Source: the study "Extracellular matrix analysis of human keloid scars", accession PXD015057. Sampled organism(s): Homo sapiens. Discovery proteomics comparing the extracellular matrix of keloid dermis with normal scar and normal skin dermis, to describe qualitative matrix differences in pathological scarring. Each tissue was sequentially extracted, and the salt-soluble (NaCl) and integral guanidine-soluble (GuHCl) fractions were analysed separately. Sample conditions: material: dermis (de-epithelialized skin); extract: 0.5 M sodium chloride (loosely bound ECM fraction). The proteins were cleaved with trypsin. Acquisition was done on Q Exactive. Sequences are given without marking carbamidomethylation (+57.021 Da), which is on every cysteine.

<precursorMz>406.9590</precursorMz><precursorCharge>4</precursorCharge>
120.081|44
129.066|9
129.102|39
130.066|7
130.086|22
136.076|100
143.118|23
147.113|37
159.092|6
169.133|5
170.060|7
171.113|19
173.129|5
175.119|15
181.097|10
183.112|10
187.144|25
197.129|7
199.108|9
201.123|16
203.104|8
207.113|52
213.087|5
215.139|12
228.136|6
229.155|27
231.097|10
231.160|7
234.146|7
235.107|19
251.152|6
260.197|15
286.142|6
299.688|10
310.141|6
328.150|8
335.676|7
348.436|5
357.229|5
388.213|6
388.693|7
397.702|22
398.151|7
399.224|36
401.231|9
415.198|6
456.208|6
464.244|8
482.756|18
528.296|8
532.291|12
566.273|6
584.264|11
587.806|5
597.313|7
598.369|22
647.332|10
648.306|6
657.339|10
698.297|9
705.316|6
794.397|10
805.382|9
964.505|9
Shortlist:
- YAPTEVGLHEMHIK (99%)
Intensity explained: 62%
Cleavages seen: 9 of 13
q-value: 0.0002
Protein: Filamin-B (FLNB, O75369)
Neutral mass: 1623.807 Da
Residues the ladder does not order: Y1-A2, T4-E5, G7-L8, M11-H12
Identified fragments: 147.113 y1+ +K | 260.197 y2+ +I | 528.296 y4+ +MH | 657.339 y5+ +E | 794.397 y6+ +H | 397.702 y6++ | 964.505 y8+ +GL | 482.756 y8++ | 532.291 y9++ +V | 647.332 y11++ +TE | 464.244 y12+++ +P | 348.436 y12++++ | 235.107 b2+ +YA | 129.102 y1-H2O+ | 130.086 y1-NH3+ | 388.693 y6-H2O++ | 587.806 y10-H2O++ | 415.198 b4-H2O+ | 207.113 a2+ | 143.118 int GL-CO | 171.113 int GL | 181.097 int PT-H2O | 199.108 int PT | 203.104 int TE-CO | 213.087 int TE-H2O | 231.097 int TE | 251.152 int LH | 310.141 int PTE-H2O | 328.150 int PTE | 398.151 int HEM | 399.224 int EVGL | 136.076 imm Y